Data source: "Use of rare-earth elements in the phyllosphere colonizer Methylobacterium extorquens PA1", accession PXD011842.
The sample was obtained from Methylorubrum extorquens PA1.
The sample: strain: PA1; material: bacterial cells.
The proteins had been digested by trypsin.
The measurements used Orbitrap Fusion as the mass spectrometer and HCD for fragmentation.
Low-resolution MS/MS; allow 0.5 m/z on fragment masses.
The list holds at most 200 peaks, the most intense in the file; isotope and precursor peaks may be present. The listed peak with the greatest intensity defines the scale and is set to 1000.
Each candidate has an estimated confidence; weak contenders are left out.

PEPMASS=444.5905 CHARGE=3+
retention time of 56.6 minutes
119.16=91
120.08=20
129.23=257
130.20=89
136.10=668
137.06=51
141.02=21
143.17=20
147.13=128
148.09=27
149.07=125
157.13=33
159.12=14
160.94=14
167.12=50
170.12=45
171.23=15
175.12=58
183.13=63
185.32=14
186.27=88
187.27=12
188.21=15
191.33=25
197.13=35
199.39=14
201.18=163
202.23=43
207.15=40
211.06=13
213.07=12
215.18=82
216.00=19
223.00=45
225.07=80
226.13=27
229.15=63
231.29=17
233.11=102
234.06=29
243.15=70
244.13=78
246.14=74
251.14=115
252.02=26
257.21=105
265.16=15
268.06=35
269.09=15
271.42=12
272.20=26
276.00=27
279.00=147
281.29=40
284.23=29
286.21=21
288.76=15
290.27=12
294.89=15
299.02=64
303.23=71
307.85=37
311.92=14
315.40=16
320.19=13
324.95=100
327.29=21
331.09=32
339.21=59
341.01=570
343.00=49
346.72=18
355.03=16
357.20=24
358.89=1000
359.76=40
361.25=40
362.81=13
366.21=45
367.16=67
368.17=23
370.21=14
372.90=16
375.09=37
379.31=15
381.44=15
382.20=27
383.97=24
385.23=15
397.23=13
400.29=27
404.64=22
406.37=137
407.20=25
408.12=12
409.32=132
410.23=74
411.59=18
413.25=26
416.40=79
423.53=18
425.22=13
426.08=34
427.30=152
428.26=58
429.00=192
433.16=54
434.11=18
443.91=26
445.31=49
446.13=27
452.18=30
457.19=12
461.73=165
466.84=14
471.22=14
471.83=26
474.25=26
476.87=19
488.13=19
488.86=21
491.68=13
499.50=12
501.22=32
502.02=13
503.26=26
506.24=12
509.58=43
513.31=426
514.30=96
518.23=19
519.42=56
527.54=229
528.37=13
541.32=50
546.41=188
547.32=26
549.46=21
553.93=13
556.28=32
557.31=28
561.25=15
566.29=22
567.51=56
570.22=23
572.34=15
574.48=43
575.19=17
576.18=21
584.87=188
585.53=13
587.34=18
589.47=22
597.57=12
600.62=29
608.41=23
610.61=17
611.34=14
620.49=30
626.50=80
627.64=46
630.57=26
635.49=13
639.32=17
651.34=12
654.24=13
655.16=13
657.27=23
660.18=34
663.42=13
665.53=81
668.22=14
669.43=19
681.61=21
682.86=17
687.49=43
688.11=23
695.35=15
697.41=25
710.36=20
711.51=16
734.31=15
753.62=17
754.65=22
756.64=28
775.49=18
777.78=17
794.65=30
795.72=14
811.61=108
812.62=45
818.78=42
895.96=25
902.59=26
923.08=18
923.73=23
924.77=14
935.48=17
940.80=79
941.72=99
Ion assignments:
147.13: y1+ +K
246.14: y2+ +V
303.23: y3+ +G
513.31: y5+ +PL
257.21: y5++
626.50: y6+ +L
811.61: y8+ +GK
406.37: y8++
527.54: y10++ +LE
279.00: b2+ +YD
129.23: y1-H2O+
251.14: a2+
136.10: imm Y
514.30: y5+ isotope
812.62: y8+ isotope
Peptide candidates:
  YDLEGKLPLGVK - 99%
Calculated monoisotopic mass: 1330.7497 Da
Error: +0.0 ppm
Cleavages seen: 7 of 11
Observed mass: 1330.750 Da